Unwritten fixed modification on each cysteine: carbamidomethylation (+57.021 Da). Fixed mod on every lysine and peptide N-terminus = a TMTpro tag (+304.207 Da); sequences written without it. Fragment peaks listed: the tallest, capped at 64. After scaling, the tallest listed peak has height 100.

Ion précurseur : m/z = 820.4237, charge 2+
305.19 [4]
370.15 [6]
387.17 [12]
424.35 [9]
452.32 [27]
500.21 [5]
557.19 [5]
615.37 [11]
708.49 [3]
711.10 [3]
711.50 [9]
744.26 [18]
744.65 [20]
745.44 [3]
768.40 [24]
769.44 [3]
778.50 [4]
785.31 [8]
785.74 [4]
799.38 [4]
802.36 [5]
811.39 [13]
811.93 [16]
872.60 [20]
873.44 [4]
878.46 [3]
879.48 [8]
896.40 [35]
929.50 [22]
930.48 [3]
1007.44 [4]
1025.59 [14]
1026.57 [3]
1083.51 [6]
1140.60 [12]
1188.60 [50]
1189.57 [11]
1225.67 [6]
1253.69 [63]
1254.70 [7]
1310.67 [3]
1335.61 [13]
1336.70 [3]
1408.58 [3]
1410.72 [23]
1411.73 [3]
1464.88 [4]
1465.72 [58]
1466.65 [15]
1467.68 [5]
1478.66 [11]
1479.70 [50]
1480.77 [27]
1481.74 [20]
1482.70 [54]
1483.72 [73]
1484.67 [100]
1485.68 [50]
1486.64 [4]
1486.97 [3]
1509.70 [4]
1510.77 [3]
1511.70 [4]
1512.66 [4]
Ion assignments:
370.15,y3-NH3
387.17,y3
424.35,a1
452.32,b1
500.21,y4
557.19,y5
615.37,b2
711.50,y7
744.26,b3
768.40,y8
769.44,y8 isotope
811.39,p-H2O++
872.60,b4
873.44,b4 isotope
878.46,y9-H2O
879.48,y9-NH3
896.40,y9
929.50,b5
930.48,b5 isotope
1007.44,y10-H2O
1025.59,y10
1026.57,b6
1083.51,b7
1140.60,b8
1188.60,y11
1189.57,y11 isotope
1225.67,a9
1253.69,b9
1254.70,b9 isotope
1465.72,b11
1466.65,b11 isotope
Call: FYEQGPGGLPDR
Confidence: confident
Modifications: only the fixed ones
Molecular formula: C68[13C]7H111N17[15N]2O22
Precursor error: +0.1 ppm
Explained intensity: 47%
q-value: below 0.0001
Protein match: glycogen phosphorylase (KY5_5584, A0A291QG66)
Organism: Streptomyces formicae
Measured neutral mass: 1638.833 Da
Stretches of unproven order: P10-D11

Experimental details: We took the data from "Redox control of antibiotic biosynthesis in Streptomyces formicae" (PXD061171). Sample: Streptomyces formicae. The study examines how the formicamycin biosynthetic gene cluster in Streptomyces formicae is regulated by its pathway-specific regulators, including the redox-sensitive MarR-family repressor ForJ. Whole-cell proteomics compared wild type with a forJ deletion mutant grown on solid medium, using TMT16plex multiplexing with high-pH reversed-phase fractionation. The sample: material: whole-cell biomass; medium: SFM agar; time: 5 days growth. Digestion: trypsin. How were the spectra acquired? On Orbitrap Eclipse, using CID. The fragment scans are low resolution (about ±0.5 m/z).